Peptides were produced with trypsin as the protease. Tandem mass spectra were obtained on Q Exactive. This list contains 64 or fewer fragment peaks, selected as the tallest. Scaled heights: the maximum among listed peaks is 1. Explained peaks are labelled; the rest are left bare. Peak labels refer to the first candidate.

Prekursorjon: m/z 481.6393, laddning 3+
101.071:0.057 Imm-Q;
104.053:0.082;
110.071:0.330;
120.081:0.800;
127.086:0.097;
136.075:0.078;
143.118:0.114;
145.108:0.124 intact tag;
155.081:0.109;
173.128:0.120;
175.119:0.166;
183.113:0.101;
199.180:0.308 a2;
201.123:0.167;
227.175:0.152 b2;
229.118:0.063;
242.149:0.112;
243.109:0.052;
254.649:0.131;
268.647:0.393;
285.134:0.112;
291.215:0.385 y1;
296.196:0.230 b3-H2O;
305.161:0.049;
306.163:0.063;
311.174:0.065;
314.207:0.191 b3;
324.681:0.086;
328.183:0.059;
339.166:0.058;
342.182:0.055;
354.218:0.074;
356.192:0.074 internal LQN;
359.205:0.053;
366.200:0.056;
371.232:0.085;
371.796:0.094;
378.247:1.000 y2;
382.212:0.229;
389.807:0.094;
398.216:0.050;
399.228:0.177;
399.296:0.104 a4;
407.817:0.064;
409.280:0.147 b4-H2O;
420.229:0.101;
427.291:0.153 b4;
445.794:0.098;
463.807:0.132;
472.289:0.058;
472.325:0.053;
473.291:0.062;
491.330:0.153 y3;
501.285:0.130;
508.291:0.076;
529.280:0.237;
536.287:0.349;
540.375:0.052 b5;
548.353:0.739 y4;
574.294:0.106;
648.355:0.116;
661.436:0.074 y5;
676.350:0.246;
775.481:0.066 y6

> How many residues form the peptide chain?
The peptide is 12 residues long.

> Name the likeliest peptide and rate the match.
ILSLLQNLGISK(itraq4) - high, 99%